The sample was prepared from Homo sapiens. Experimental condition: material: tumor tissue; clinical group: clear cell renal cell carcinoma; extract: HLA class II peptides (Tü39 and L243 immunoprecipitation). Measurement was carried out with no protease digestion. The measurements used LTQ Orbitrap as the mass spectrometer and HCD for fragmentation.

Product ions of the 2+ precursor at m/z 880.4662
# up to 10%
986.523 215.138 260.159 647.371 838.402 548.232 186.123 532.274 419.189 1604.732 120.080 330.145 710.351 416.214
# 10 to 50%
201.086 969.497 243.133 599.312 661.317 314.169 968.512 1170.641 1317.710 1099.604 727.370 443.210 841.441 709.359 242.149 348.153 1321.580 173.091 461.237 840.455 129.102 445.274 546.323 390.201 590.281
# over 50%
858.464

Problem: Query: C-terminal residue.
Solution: L/I, that is, leucine or isoleucine.

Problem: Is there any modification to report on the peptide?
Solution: Modifications to report: none.

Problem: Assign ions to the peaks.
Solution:
y2 +QL	260.159
y4 +GK	445.274
y5 +T	546.323
y6 +T	647.371
y8 +PN	858.464
y9 +Q	986.523
y10 +I	1099.604
y11 +A	1170.641
y12 +F	1317.710
b2 +AE	201.086
b3 +L	314.169
b4 +E	443.210
b5 +F	590.281
b6 +A	661.317
y2-H2O	242.149
y2-NH3	243.133
y8-H2O	840.455
y8-NH3	841.441
y9-H2O	968.512
y9-NH3	969.497
a2	173.091
int. GK	186.123
int. EFA-H2O	330.145
int. EFA	348.153
int. LEF	390.201
int. LEFA	461.237
int. PNTTGK	599.312
imm. F	120.080

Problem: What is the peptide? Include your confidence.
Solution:
  AELEFAIQPNTTGKQL (confidence 99%)

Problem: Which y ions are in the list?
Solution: y2, y4, y5, y6, y8, y9, y10, y11 and y12.

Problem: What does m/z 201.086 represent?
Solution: The peak at m/z 201.086 belongs to b2, i.e. the first 2 residues (AE), charge 1+.

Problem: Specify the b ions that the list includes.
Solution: b2, b3, b4, b5 and b6.